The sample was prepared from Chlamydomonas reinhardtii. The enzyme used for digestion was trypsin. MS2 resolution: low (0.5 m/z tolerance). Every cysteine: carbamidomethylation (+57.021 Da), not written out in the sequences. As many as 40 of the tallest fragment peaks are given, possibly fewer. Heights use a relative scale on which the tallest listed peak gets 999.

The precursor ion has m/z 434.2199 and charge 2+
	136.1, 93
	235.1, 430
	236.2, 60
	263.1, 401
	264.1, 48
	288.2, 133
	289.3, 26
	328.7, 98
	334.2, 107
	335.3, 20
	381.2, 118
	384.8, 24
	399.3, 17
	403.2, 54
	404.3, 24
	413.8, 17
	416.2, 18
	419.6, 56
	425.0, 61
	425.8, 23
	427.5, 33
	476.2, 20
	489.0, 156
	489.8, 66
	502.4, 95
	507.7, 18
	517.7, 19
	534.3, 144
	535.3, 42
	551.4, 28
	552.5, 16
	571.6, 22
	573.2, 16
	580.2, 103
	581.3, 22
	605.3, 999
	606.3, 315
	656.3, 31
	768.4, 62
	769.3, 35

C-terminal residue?
It is arginine (R).

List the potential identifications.
VYAMDLR
Reliability: confident
Also possible: none

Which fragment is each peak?
288.2 -> y2, 403.2 -> y3, 534.3 -> y4, 605.3 -> y5, 768.4 -> y6, 384.8 -> y6^2, 263.1 -> b2, 334.2 -> b3, 580.2 -> b5, 235.1 -> a2, 136.1 -> Imm-Y, 535.3 -> y4+i, 581.3 -> b5+i, 606.3 -> y5+i, 769.3 -> y6+i

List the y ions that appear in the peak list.
y2, y3, y4, y5 and y6.